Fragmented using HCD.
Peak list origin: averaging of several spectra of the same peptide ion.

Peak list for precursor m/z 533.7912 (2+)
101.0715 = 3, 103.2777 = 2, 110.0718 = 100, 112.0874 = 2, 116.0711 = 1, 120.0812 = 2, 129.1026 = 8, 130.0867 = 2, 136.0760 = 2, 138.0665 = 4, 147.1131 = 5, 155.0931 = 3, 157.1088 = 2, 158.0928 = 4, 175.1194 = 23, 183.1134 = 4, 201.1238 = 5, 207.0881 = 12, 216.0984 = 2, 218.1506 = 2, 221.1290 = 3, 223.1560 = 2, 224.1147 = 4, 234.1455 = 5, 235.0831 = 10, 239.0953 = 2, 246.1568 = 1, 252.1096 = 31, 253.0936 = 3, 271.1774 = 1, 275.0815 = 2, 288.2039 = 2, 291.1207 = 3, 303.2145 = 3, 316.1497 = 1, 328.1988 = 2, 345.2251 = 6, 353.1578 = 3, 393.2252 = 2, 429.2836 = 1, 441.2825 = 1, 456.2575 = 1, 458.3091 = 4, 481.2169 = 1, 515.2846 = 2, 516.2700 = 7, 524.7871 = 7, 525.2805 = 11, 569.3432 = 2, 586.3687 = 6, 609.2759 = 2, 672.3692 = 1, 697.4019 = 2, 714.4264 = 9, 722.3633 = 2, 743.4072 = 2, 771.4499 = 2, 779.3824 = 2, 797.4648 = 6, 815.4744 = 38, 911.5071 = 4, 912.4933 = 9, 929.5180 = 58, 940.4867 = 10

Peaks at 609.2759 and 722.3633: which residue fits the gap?
The gap is 113.0874, which matches leucine or isoleucine (L/I), residue mass 113.0841.

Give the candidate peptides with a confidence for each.
#1 HNTQQLGIR (99%)

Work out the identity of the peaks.
175.12	y1
288.20	y2
345.23	y3
458.31	y4
586.37	y5
714.43	y6
815.47	y7
929.52	y8
252.11	b2
353.16	b3
481.22	b4
609.28	b5
722.36	b6
779.38	b7
157.11	y1-H2O
158.09	y1-NH3
271.18	y2-NH3
328.20	y3-NH3
441.28	y4-NH3
569.34	y5-NH3
697.40	y6-NH3
797.46	y7-H2O
911.51	y8-H2O
912.49	y8-NH3
456.26	y8-H2O^2
235.08	b2-NH3
224.11	a2
524.79	precursor-H2O^2
525.28	precursor-NH3^2
216.10	internal NT
101.07	Imm-Q
110.07	Imm-H
112.09	Imm-R-NH3

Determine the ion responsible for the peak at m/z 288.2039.
m/z 288.2039 represents y2, namely the last 2 residues (IR), charge 1+.

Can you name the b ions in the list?
b2, b3, b4, b5, b6 and b7.

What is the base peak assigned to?
m/z 110.0718 represents Imm-H, namely the immonium ion of histidine.

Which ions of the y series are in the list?
y1, y2, y3, y4, y5, y6, y7 and y8.